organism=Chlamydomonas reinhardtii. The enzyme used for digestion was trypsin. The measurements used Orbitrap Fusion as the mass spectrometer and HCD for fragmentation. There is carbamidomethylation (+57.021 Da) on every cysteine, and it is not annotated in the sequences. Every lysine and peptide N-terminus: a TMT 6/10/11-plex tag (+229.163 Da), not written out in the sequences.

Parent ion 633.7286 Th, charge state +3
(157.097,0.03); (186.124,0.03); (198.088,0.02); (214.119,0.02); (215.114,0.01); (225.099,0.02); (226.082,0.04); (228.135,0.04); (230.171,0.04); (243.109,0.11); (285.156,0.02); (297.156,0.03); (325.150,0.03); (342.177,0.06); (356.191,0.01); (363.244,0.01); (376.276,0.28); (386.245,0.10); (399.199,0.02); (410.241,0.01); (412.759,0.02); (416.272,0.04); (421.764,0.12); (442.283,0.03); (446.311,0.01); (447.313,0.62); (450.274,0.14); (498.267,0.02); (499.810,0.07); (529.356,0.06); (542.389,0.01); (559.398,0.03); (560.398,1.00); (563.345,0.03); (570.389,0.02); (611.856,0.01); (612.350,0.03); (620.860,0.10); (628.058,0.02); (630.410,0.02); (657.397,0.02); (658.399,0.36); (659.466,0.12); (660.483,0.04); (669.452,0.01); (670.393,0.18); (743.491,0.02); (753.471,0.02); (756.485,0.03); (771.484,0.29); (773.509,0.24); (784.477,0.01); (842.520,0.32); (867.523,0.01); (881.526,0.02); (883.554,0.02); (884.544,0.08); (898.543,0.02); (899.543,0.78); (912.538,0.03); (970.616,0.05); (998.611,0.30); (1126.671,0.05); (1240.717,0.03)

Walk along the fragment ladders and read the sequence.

The precursor, m/z 633.7286 with charge state 3+, has neutral mass 1898.164 Da.

y ions in order from the C-terminus, measured from water plus a proton (19.018):
y1 376.276: +357.258 = K(+229.16)
y2 447.313: +71.037 = A
y3 560.398: +113.085 = L/I
y4 659.466: +99.068 = V
y5 773.509: +114.043 = N
From the final y ion to the full peptide (MH+): 1125.66 = residues left unassigned

b ions read from the N-terminal end; the starting point is a proton (1.007):
b2 416.272: +415.265 = perhaps S + V, after taking off the terminal +229.16 (order unknown)
b3 529.356: +113.084 = L/I
b4 658.399: +129.043 = E
b5 771.484: +113.085 = L/I
b6 842.520: +71.036 = A
b7 899.543: +57.023 = G
b8 998.611: +99.068 = V
b9 1126.671: +128.060 = Q
b10 1240.717: +114.046 = N

Result: (415.265 Da)LELAGVQNVLAK, incomplete where a mass is shown. L is written for L/I.

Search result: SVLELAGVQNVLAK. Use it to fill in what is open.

415.265 Da is [TMT6plex]-SV, whose residues add up to 415.263.
Peptide mass: 1898.161 Da (calculated).

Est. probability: 99%
Interpreted peaks: [(560.398, "y3"), (899.543, "b7"), (447.313, "y2"), (658.399, "b4"), (842.520, "b6"), (998.611, "b8"), (771.484, "b5"), (376.276, "y1"), (773.509, "y5"), (659.466, "y4"), (243.109, "internal QN"), (884.544, "y6-NH3"), (342.177, "internal VQN"), (529.356, "b3"), (1126.671, "b9"), (970.616, "a8"), (230.171, "cleaved tag"), (416.272, "b2"), (228.135, "internal VQ"), (186.124, "internal NV-CO"), (756.485, "y5-NH3"), (1240.717, "b10"), (157.097, "internal GV"), (214.119, "internal NV"), (753.471, "b5-H2O"), (285.156, "internal GVQ"), (743.491, "a5"), (881.526, "b7-H2O"), (628.058, "precursor-NH3(3+)"), (399.199, "internal GVQN"), (542.389, "y3-H2O"), (215.114, "internal QN-CO"), (356.191, "internal AGVQ")]